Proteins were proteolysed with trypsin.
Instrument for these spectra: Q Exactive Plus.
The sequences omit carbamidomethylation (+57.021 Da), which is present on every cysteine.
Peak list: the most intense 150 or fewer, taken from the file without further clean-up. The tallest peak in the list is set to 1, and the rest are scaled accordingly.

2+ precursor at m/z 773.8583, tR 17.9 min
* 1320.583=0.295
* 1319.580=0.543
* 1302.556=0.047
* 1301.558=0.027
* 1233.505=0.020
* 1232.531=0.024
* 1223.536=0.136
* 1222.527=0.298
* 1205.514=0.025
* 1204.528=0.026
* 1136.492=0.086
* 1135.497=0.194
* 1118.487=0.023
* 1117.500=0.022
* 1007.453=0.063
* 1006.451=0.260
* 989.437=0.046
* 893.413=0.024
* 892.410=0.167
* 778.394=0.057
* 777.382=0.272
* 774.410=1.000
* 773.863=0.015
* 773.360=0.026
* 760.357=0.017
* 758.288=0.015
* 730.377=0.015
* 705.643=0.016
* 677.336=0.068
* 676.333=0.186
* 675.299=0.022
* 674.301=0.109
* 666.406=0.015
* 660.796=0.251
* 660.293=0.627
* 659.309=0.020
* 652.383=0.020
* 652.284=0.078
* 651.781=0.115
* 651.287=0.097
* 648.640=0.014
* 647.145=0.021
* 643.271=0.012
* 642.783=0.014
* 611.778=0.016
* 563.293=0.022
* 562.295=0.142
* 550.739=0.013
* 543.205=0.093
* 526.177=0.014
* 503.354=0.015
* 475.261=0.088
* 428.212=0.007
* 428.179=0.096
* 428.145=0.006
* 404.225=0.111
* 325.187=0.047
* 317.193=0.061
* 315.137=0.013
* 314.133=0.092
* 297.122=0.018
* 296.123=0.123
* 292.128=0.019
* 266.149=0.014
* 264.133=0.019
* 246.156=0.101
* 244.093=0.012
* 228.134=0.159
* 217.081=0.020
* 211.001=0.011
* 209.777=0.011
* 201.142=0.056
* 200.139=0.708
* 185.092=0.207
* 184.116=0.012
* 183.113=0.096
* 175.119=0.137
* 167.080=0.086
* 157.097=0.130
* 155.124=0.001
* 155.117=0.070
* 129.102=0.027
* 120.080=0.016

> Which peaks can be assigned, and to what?
a2 = 200.139, y13^2 = 660.293, y13 = 1319.580, y12 = 1222.527, y13 isotope = 1320.583, y8 = 777.382, y10 = 1006.451, y13^2 isotope = 660.796, int. PS = 185.092, y11 = 1135.497, y7 = 676.333, y9 = 892.410, b2 = 228.134, y6 = 562.295, y1 = 175.119, y12 isotope = 1223.536, int. PS-CO = 157.097, int. PSE-H2O = 296.123, y13-NH3^2 = 651.781, y4 = 404.225, y2 = 246.156, y13-H2O^2 = 651.287, int. PSEN = 428.179, int. PSEND = 543.205, int. PSE = 314.133, y5 = 475.261, y11 isotope = 1136.492, int. PS-H2O = 167.080, y13-NH3^2 isotope = 652.284, y7 isotope = 677.336, y10 isotope = 1007.453, y3 = 317.193, a2 isotope = 201.142, y13-NH3 = 1302.556, b3 = 325.187, b13 = 1301.558, y9 isotope = 893.413, y6 isotope = 563.293, y7-NH3 = 659.309, int. SE = 217.081, y8-NH3 = 760.357, int. PSE isotope = 315.137, int. EN = 244.093

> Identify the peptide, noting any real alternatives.
NLPSENDTNSASAAR [99%]

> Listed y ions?
y1, y2, y3, y4, y5, y6, y7, y8, y9, y10, y11, y12 and y13.

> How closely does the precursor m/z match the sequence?
Theoretical m/z 773.8582; mass error +0.1 ppm.

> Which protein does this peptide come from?
Uncharacterized protein (PTTT1_LOCUS45953, A0A8J9SV96), residues 51 to 65.